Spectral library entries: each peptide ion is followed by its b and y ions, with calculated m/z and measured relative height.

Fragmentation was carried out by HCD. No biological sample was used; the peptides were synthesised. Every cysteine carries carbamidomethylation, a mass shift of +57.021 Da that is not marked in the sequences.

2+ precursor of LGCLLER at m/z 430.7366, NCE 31
m/z 171.1128 intensité 10 <b2>
m/z 175.1190 intensité 14 <y1>
m/z 304.1616 intensité 9 <y2>
m/z 331.1435 intensité 15 <b3>
m/z 345.6838 intensité 8 <y5++>
m/z 374.1945 intensité 1 <y6++>
m/z 417.2456 intensité 31 <y3>
m/z 444.2275 intensité 2 <b4>
m/z 530.3297 intensité 35 <y4>
m/z 690.3604 intensité 38 <y5>
m/z 747.3818 intensité 100 <y6>

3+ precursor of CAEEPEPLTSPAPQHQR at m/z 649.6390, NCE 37
m/z 175.1190 intensité 20 <y1>
m/z 232.0750 intensité 27 <b2>
m/z 333.1775 intensité 23 <y5++>
m/z 361.1176 intensité 40 <b3>
m/z 368.6961 intensité 4 <y6++>
m/z 417.2225 intensité 15 <y7++>
m/z 440.2365 intensité 6 <y3>
m/z 490.1602 intensité 20 <b4>
m/z 568.2950 intensité 7 <y4>
m/z 616.3307 intensité 15 <y11++>
m/z 665.3478 intensité 49 <y5>
m/z 716.2556 intensité 26 <b6>
m/z 736.3849 intensité 8 <y6>
m/z 833.4377 intensité 100 <y7>
m/z 920.4697 intensité 47 <y8>
m/z 1021.5174 intensité 52 <y9>
m/z 1134.6014 intensité 15 <y10>
m/z 1231.6542 intensité 29 <y11>

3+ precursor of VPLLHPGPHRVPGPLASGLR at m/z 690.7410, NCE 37
m/z 175.1190 intensité 17 <y1>
m/z 197.1284 intensité 9 <b2>
m/z 310.2125 intensité 8 <b3>
m/z 552.8249 intensité 3 <b10++>
m/z 560.3555 intensité 2 <b5>
m/z 616.3777 intensité 2 <y6>
m/z 678.8966 intensité 5 <y13++>
m/z 679.3962 intensité 3 <b13++>
m/z 707.4073 intensité 13 <y14++>
m/z 755.9337 intensité 100 <y15++>
m/z 770.4519 intensité 3 <y8>
m/z 824.4631 intensité 20 <y16++>
m/z 867.5047 intensité 21 <y9>
m/z 881.0052 intensité 12 <y17++>
m/z 937.5472 intensité 10 <y18++>
m/z 966.5731 intensité 8 <y10>
m/z 986.0736 intensité 6 <y19++>

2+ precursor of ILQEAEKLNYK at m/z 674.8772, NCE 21
m/z 147.1128 intensité 9 <y1>
m/z 227.1754 intensité 21 <b2>
m/z 310.1761 intensité 14 <y2>
m/z 355.2340 intensité 18 <b3>
m/z 424.2191 intensité 11 <y3>
m/z 484.2766 intensité 13 <b4>
m/z 537.3031 intensité 14 <y4>
m/z 555.3137 intensité 8 <b5>
m/z 561.7931 intensité 100 <y9++>
m/z 618.3351 intensité 53 <y10++>
m/z 665.3981 intensité 17 <y5>
m/z 684.3563 intensité 12 <b6>
m/z 794.4407 intensité 13 <y6>
m/z 812.4512 intensité 6 <b7>
m/z 865.4778 intensité 22 <y7>
m/z 925.5353 intensité 8 <b8>
m/z 994.5204 intensité 35 <y8>
m/z 1039.5782 intensité 13 <b9>
m/z 1122.5790 intensité 35 <y9>
m/z 1202.6416 intensité 8 <b10>
m/z 1235.6631 intensité 4 <y10>

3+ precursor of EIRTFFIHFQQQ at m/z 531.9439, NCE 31
m/z 147.0764 intensité 55 <y1>
m/z 275.1350 intensité 2 <y2>
m/z 397.7134 intensité 2 <b6++>
m/z 500.2827 intensité 8 <b4>
m/z 522.7849 intensité 100 <b8++>
m/z 596.3191 intensité 58 <b9++>
m/z 647.3511 intensité 20 <b5>
m/z 660.3484 intensité 96 <b10++>
m/z 724.3777 intensité 55 <b11++>
m/z 732.8909 intensité 5 <y11++>
m/z 794.4196 intensité 20 <b6>
m/z 907.5036 intensité 70 <b7>
m/z 1044.5625 intensité 24 <b8>
m/z 1191.6310 intensité 7 <b9>
m/z 1319.6896 intensité 1 <b10>

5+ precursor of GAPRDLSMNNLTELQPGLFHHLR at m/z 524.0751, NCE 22
m/z 129.0659 intensité 4 <b2>
m/z 175.1190 intensité 1 <y1>
m/z 288.2030 intensité 1 <y2>
m/z 326.1874 intensité 11 <y8+++>
m/z 425.2619 intensité 2 <y3>
m/z 440.2510 intensité 3 <y7++>
m/z 471.7267 intensité 2 <b9++>
m/z 483.2650 intensité 3 <y12+++>
m/z 488.7774 intensité 100 <y8++>
m/z 520.9597 intensité 1 <y13+++>
m/z 528.7482 intensité 11 <b10++>
m/z 552.8067 intensité 4 <y9++>
m/z 562.3209 intensité 2 <y4>
m/z 585.2902 intensité 8 <b11++>
m/z 609.3488 intensité 8 <y10++>
m/z 635.8141 intensité 3 <b12++>
m/z 673.8701 intensité 9 <y11++>
m/z 697.3628 intensité 3 <b7>
m/z 700.3354 intensité 19 <b13++>
m/z 709.3893 intensité 2 <y5>
m/z 724.3939 intensité 17 <y12++>
m/z 756.8774 intensité 6 <b14++>
m/z 976.5475 intensité 2 <y8>
m/z 1169.5731 intensité 1 <b11>

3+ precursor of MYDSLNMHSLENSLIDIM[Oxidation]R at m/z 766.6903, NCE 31
m/z 175.1190 intensité 60 <y1>
m/z 295.1111 intensité 40 <b2>
m/z 322.1544 intensité 13 <y2>
m/z 410.1380 intensité 28 <b3>
m/z 435.2384 intensité 55 <y3>
m/z 497.1701 intensité 8 <b4>
m/z 550.2654 intensité 66 <y4>
m/z 663.3494 intensité 100 <y5>
m/z 724.2971 intensité 10 <b6>
m/z 761.8187 intensité 11 <b13++>
m/z 776.4335 intensité 30 <y6>
m/z 787.8869 intensité 17 <y13++>
m/z 844.9084 intensité 13 <y14++>
m/z 863.4655 intensité 29 <y7>
m/z 901.4504 intensité 8 <y15++>
m/z 944.9664 intensité 42 <y16++>
m/z 977.5084 intensité 45 <y8>
m/z 1002.4799 intensité 77 <y17++>
m/z 1084.0116 intensité 35 <y18++>
m/z 1106.5510 intensité 21 <y9>
m/z 1219.6351 intensité 31 <y10>
m/z 1306.6671 intensité 38 <y11>
m/z 1321.5552 intensité 15 <b11>
m/z 1443.7261 intensité 21 <y12>

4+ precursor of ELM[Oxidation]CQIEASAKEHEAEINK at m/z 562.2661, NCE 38
m/z 131.0815 intensité 5 <y2++>
m/z 147.1128 intensité 48 <y1>
m/z 243.1339 intensité 28 <b2>
m/z 261.1557 intensité 100 <y2>
m/z 374.2398 intensité 34 <y3>
m/z 390.1693 intensité 16 <b3>
m/z 419.2141 intensité 5 <y11+++>
m/z 420.7141 intensité 10 <y7++>
m/z 503.2824 intensité 19 <y4>
m/z 574.3195 intensité 41 <y5>
m/z 584.8015 intensité 24 <y10++>
m/z 628.3175 intensité 45 <y11++>
m/z 663.8361 intensité 47 <y12++>
m/z 703.3621 intensité 25 <y6>
m/z 706.3383 intensité 3 <y18+++>
m/z 728.3574 intensité 39 <y13++>
m/z 784.8994 intensité 11 <y14++>
m/z 791.3427 intensité 3 <b6>
m/z 840.4210 intensité 42 <y7>
m/z 969.4636 intensité 32 <y8>
m/z 1097.5586 intensité 11 <y9>
m/z 1168.5957 intensité 4 <y10>

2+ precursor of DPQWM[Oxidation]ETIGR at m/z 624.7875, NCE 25
m/z 175.1190 intensité 9 <y1>
m/z 213.0870 intensité 19 <b2>
m/z 232.1404 intensité 54 <y2>
m/z 341.1456 intensité 41 <b3>
m/z 345.2245 intensité 20 <y3>
m/z 361.6787 intensité 6 <y6++>
m/z 446.2722 intensité 26 <y4>
m/z 454.7184 intensité 8 <y7++>
m/z 518.7477 intensité 43 <y8++>
m/z 527.2249 intensité 27 <b4>
m/z 567.2740 intensité 90 <y9++>
m/z 575.3148 intensité 40 <y5>
m/z 674.2603 intensité 14 <b5>
m/z 722.3502 intensité 75 <y6>
m/z 803.3029 intensité 7 <b6>
m/z 904.3505 intensité 6 <b7>
m/z 908.4294 intensité 100 <y7>
m/z 1017.4346 intensité 5 <b8>
m/z 1036.4880 intensité 24 <y8>
m/z 1074.4561 intensité 2 <b9>

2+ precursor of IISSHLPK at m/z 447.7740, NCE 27
m/z 147.1128 intensité 3 <y1>
m/z 227.1754 intensité 22 <b2>
m/z 244.1656 intensité 14 <y2>
m/z 247.6579 intensité 1 <y4++>
m/z 291.1739 intensité 1 <y5++>
m/z 314.2074 intensité 2 <b3>
m/z 334.6899 intensité 4 <y6++>
m/z 357.2496 intensité 5 <y3>
m/z 391.2320 intensité 14 <y7++>
m/z 494.3085 intensité 3 <y4>
m/z 538.2984 intensité 10 <b5>
m/z 581.3406 intensité 6 <y5>
m/z 651.3824 intensité 5 <b6>
m/z 668.3726 intensité 100 <y6>
m/z 748.4352 intensité 1 <b7>
m/z 781.4567 intensité 23 <y7>

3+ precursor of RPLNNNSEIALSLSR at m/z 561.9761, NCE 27
m/z 175.1190 intensité 4 <y1>
m/z 254.1611 intensité 4 <b2>
m/z 262.1510 intensité 8 <y2>
m/z 288.1792 intensité 4 <y5++>
m/z 298.1692 intensité 1 <b5++>
m/z 323.6978 intensité 2 <y6++>
m/z 355.1906 intensité 9 <b6++>
m/z 367.2452 intensité 5 <b3>
m/z 375.2350 intensité 17 <y3>
m/z 380.2398 intensité 5 <y7++>
m/z 398.7067 intensité 20 <b7++>
m/z 462.2671 intensité 73 <y4>
m/z 463.2279 intensité 28 <b8++>
m/z 481.2881 intensité 5 <b4>
m/z 519.7700 intensité 31 <b9++>
m/z 545.2986 intensité 1 <y10++>
m/z 555.2885 intensité 29 <b10++>
m/z 575.3511 intensité 75 <y5>
m/z 595.3311 intensité 9 <b5>
m/z 611.8306 intensité 4 <b11++>
m/z 646.3882 intensité 100 <y6>
m/z 655.3466 intensité 3 <b12++>
m/z 709.3740 intensité 15 <b6>
m/z 759.4723 intensité 47 <y7>
m/z 764.4099 intensité 1 <y14++>
m/z 796.4060 intensité 10 <b7>
m/z 888.5149 intensité 15 <y8>
m/z 925.4486 intensité 65 <b8>
m/z 975.5469 intensité 6 <y9>
m/z 1038.5327 intensité 10 <b9>
m/z 1089.5898 intensité 1 <y10>
m/z 1109.5698 intensité 12 <b10>

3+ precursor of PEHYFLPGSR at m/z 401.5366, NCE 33
m/z 175.1190 intensité 8 <y1>
m/z 182.5844 intensité 1 <b3++>
m/z 208.6162 intensité 27 <y4++>
m/z 227.1026 intensité 1 <b2>
m/z 262.1510 intensité 2 <y2>
m/z 264.1161 intensité 2 <b4++>
m/z 265.1583 intensité 1 <y5++>
m/z 319.1725 intensité 24 <y3>
m/z 337.6503 intensité 2 <b5++>
m/z 364.1616 intensité 23 <b3>
m/z 416.2252 intensité 100 <y4>
m/z 527.2249 intensité 18 <b4>
m/z 529.3093 intensité 6 <y5>
m/z 674.2933 intensité 11 <b5>
m/z 676.3777 intensité 1 <y6>
m/z 787.3774 intensité 1 <b6>
m/z 839.4410 intensité 1 <y7>

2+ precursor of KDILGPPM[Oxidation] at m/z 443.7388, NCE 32
m/z 166.0532 intensité 27 <y1>
m/z 244.1292 intensité 22 <b2>
m/z 263.1060 intensité 100 <y2>
m/z 312.6894 intensité 2 <b6++>
m/z 357.2133 intensité 27 <b3>
m/z 360.1588 intensité 51 <y3>
m/z 417.1802 intensité 40 <y4>
m/z 470.2973 intensité 18 <b4>
m/z 527.3188 intensité 71 <b5>
m/z 530.2643 intensité 3 <y5>
m/z 624.3715 intensité 20 <b6>
m/z 721.4243 intensité 3 <b7>